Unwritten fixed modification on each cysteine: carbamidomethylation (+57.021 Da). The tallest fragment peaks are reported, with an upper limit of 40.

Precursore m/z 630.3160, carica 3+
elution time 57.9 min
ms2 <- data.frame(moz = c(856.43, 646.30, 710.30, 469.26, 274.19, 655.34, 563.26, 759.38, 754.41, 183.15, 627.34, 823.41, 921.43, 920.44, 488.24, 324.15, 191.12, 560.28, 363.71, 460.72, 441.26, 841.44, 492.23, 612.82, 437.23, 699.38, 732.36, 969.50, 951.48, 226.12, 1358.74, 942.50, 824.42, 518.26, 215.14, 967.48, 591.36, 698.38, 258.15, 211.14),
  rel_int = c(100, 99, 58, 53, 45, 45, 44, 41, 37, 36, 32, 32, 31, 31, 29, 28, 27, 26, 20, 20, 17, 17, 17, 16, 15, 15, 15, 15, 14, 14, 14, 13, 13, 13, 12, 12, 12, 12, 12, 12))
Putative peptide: AFIHWVSQPLM[+15.9949]CEVR
How sure: confident
Other possibilities: n/a
Modifications: oxidation on M11 | Chemical formula: C85H129N23O22S2 | Intensity explained: 64% | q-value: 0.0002 | Protein's organism: Homo sapiens | Precursor neutral mass: 1887.926 Da | Residues whose order the peaks leave open: A1-H4, P9-L10, C12-E13, V14-R15
Peak annotations: 191.12: a(2), 274.19: y(2), 437.23: internal-IHW, 441.26: a(4), 460.72: y(7)++, 469.26: b(4), 563.26: y(4), 627.34: a(5), 646.30: y(5)-CH4SO, 655.34: b(5), 710.30: y(5), 754.41: b(6), 759.38: y(6)-CH4SO, 841.44: b(7), 856.43: y(7)-CH4SO, 920.44: y(7), 951.48: b(8)-H2O, 969.50: b(8)

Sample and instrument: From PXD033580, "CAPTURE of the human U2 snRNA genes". Sample origin: Homo sapiens. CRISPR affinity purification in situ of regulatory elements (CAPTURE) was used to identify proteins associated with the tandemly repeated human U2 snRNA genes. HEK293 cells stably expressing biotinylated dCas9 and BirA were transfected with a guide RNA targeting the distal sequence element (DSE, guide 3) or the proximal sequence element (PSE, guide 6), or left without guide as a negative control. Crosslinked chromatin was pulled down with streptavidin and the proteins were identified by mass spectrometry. Sample conditions: strain: HEK293 stably expressing dCas9BAP and BirA; material: crosslinked chromatin; treatment: no guide (dCas9 alone); extract: streptavidin pull-down of biotinylated dCas9 (CAPTURE). The proteins had been digested by trypsin. The mass spectrometer used was Q Exactive, with HCD as the fragmentation method.